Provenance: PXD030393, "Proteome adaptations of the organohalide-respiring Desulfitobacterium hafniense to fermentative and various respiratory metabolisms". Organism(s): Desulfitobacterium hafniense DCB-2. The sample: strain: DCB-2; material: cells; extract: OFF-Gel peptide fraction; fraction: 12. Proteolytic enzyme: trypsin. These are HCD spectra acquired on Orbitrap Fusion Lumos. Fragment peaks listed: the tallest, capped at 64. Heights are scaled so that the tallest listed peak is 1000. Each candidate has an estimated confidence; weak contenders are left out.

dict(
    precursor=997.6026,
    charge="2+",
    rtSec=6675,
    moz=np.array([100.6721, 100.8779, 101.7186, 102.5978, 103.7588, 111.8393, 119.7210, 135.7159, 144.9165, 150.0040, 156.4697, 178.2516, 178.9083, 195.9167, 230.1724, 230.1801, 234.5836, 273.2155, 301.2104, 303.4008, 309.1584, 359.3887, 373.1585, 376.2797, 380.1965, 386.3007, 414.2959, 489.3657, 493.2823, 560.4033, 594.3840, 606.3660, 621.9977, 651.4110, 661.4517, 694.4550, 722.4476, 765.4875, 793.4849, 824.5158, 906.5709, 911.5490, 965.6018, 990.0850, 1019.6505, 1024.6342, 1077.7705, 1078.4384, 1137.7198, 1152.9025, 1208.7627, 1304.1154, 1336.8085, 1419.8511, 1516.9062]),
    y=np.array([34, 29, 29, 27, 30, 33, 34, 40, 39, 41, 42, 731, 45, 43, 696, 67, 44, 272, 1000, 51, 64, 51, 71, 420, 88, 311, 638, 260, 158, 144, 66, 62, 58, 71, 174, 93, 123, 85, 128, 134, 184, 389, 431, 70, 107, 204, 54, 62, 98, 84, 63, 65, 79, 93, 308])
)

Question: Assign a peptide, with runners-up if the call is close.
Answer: (tmt)-ALPM(ox)GAALLSYTALK(tmt) [high]

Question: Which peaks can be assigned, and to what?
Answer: 376.2797 -> y1+, 489.3657 -> y2+, 560.4033 -> y3+, 661.4517 -> y4+, 824.5158 -> y5+, 911.5490 -> y6+, 1024.6342 -> y7+, 1137.7198 -> y8+, 1208.7627 -> y9+, 1336.8085 -> y11+, 301.2104 -> b1+, 414.2959 -> b2+, 1419.8511 -> y12-CH4SO+, 1516.9062 -> y13-CH4SO+, 594.3840 -> b4-CH4SO+, 651.4110 -> b5-CH4SO+, 722.4476 -> b6-CH4SO+, 793.4849 -> b7-CH4SO+, 906.5709 -> b8-CH4SO+, 1019.6505 -> b9-CH4SO+, 273.2155 -> a1+, 386.3007 -> a2+, 965.6018 -> parent-CH4SO++, 373.1585 -> int(PM(ox)GA), 230.1724 -> whole tag

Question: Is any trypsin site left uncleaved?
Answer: Zero missed sites.

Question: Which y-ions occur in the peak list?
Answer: y1, y2, y3, y4, y5, y6, y7, y8, y9 and y11.

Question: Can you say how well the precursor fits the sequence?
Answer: The error is +11.0 ppm relative to the theoretical m/z of 997.5917.